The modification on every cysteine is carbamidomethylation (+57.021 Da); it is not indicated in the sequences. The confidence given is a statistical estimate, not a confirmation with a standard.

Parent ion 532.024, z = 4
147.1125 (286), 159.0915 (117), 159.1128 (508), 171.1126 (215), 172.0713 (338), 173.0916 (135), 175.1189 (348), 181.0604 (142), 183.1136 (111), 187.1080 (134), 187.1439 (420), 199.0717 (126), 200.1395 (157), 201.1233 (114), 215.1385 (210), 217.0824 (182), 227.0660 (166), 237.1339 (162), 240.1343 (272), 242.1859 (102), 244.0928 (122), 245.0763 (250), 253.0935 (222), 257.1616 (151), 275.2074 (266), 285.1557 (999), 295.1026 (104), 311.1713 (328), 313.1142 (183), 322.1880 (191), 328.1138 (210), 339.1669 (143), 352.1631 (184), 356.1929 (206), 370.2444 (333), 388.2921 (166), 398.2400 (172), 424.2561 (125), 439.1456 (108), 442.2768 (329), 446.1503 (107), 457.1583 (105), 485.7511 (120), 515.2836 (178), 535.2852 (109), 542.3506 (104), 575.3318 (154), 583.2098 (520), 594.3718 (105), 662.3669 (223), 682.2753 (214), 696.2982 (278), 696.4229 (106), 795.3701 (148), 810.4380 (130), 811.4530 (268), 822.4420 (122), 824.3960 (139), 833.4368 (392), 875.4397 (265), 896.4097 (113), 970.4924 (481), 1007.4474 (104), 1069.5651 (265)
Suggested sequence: IGNLAEDETIVHDQSDIKK
Confidence in the match: 99%
Chemical formula: C90H149N25O34
Explained intensity: 32%
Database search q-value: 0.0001
From protein: Heterokaryon incompatibility protein 6, OR allele (MMYC01_202269, A0A175VRN8)
Residues: 451-469
Organism: Madurella mycetomatis
Measured neutral mass: 2124.067 Da
Fragment annotation: 147.1125 y1; 171.1126 b2; 257.1616 a3; 275.2074 y2; 285.1557 b3; 352.1631 int VHD; 356.1929 int GNLA; 370.2444 a4; 388.2921 y3; 398.2400 b4; 446.1503 int DQSD; 485.7511 y8²⁺; 535.2852 y9²⁺; 833.4368 y7; 970.4924 y8; 1069.5651 y9

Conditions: The analysed material came from Madurella mycetomatis. The sample: strain: MM55; material: mycelia; treatment: iron limitation; time: 7 days; medium: iron-deplete yeast nitrogen base with glucose and glutamine, pH 6.5; extract: SDS lysate, FASP tryptic digest. The sample was digested using trypsin. MS instrument: Q Exactive | fragmentation: HCD.